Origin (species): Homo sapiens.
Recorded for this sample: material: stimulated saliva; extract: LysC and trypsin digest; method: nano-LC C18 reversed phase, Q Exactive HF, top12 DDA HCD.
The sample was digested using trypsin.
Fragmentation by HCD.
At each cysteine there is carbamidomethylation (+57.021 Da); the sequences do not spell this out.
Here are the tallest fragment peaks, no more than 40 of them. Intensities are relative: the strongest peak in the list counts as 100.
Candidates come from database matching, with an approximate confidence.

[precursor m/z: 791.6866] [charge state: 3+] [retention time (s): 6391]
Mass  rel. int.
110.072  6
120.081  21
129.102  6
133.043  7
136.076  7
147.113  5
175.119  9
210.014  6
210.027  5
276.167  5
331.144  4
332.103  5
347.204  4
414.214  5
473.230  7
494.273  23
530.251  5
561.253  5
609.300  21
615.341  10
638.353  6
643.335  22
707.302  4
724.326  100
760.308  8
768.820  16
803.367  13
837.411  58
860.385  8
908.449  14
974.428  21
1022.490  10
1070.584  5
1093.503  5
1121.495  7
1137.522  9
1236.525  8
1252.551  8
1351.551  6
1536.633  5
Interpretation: GRVCGLCGNFDDNAIN[Deamidated]DFATR, 0.99
Mods: deamidation on N16
Chemical formula: C97H149N31O35S2
Theoretical neutral mass: 2372.0274 Da
Source protein: Mucin-5B (MUC5B, Q9HC84)
Taxon: Homo sapiens
Observed mass: 2372.038 Da
Annotation:
F immonium	120.081
C(cam) immonium	133.043
y1	175.119
y2	276.167
int CGL	331.144
int CGN	332.103
y3	347.204
b4	473.230
y4	494.273
b5	530.251
b10^2	561.253
y5	609.300
a6	615.341
b6	643.335
y6-17	707.302
y6	724.326
b14-17^2	760.308
b14^2	768.820
b7	803.367
y7	837.411
b8	860.385
y8	908.449
b9	974.428
y9	1022.490
a10	1093.503
b10	1121.495
y10	1137.522
b11	1236.525
y11	1252.551
b12	1351.551
b14	1536.633